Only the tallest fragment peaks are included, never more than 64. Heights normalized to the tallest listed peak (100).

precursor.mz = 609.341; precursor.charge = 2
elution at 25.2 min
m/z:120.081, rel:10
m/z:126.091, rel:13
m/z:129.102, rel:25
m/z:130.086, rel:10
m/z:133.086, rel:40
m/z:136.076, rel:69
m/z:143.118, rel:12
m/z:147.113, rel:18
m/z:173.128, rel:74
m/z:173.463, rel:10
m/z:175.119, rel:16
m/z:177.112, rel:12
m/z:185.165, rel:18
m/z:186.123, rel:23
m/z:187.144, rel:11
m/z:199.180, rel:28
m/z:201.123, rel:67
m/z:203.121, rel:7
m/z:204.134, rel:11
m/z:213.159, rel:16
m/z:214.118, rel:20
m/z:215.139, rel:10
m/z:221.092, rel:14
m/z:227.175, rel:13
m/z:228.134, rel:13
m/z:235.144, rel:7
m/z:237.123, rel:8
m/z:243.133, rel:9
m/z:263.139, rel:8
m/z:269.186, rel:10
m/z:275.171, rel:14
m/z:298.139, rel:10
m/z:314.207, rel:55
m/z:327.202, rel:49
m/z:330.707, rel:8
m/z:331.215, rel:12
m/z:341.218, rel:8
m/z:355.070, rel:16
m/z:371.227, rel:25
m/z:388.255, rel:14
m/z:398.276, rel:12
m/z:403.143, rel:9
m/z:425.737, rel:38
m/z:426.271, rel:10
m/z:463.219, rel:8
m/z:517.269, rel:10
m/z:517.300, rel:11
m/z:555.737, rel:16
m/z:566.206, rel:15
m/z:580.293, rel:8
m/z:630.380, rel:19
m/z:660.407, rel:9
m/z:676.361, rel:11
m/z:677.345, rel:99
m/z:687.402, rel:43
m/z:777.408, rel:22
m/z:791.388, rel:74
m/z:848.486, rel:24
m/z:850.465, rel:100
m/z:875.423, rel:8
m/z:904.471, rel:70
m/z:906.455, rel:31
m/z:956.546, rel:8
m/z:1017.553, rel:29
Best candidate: SLIINPGSTSTK - 95%
Monoisotopic mass: 1216.6663 Da
Backbone bonds with an ion: 6 of 11
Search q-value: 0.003
Neutral mass: 1216.667 Da
Residues the ladder does not order: S1-L2, G7-T11
Peak annotations:
| m/z | ion |
|---|---|
| 129.102 | y1-H2O |
| 130.086 | y1-NH3 |
| 147.113 | y1 |
| 173.128 | a2 |
| 201.123 | b2 |
| 314.207 | b3 |
| 341.218 | internal IIN |
| 580.293 | y6 |
| 677.345 | y7 |
| 791.388 | y8 |
| 904.471 | y9 |
| 1017.553 | y10 |

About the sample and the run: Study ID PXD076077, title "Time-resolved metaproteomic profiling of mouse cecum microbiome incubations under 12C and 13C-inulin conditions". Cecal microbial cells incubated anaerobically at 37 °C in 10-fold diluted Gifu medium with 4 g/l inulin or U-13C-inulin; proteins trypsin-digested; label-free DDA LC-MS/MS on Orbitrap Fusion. Digestion enzyme: trypsin. Instrument and fragmentation method: Orbitrap Fusion, HCD.